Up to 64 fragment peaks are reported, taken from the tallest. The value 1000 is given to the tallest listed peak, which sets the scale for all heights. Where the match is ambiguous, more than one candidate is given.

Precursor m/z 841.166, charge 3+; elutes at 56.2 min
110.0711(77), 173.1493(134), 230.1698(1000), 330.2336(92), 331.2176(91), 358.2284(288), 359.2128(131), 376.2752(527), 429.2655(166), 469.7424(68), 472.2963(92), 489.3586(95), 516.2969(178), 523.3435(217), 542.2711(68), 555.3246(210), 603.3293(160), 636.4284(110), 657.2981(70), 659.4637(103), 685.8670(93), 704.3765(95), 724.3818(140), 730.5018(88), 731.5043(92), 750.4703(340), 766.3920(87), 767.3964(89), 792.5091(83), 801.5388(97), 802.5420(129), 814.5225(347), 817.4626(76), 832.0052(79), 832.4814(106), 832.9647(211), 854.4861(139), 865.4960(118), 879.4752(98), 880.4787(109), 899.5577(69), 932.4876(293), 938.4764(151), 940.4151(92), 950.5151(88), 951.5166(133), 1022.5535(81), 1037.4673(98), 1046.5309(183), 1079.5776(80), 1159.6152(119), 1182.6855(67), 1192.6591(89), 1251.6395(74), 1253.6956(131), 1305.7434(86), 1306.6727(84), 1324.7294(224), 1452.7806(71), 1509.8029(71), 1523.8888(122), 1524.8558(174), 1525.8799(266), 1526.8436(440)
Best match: [TMT6plex]-ELHDVDLAEVK[TMT6plex]PLVEK[TMT6plex], probability 0.90
Modifications: a TMT 6/10/11-plex tag on the N-terminus, a TMT 6/10/11-plex tag on K11 and a TMT 6/10/11-plex tag on K16
Calculated mass: 2520.4772 Da
Intensity explained: 31%
Bonds covered: 7 of 15
From protein: Protein NDRG1 (Ndrg1, Q62433)
Location: 4-19
Taxon: Mus musculus
Measured neutral mass: 2520.476 Da
Residues the ladder does not order: H3-D4, V5-D6, L7-E9, V10-K11, P12-E15
Ion assignments: 230.1698 = tag ion, 376.2752 = y1, 814.5225 = y5, 938.4764 = b6, 724.3818 = b4, 854.4861 = b11²⁺, 359.2128 = b1, 472.2963 = b2, 331.2176 = a1, 792.5091 = y10²⁺, 110.0711 = imm. H, 1251.6395 = b9, 899.5577 = y12²⁺, 469.7424 = b6²⁺
Probable co-eluting peptide: [TMT6plex]-QASSTLDNLFK[TMT6plex] (2+), giving 429.2655 = b2, 516.2969 = b3, 523.3435 = y2, 603.3293 = b4, 636.4284 = y3, 704.3765 = b5, 750.4703 = y4, 817.4626 = b6, 865.4960 = y5, 932.4876 = b7, 1046.5309 = b8, 1159.6152 = b9, 1253.6956 = y9, 1324.7294 = y10

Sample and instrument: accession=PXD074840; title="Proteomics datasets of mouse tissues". The sample is from Mus musculus. Sample details: strain: C57BL/6N; sex: male and female mixed in TMT set. The digest was prepared with trypsin. The measurements used Orbitrap Exploris 240 as the mass spectrometer and HCD for fragmentation.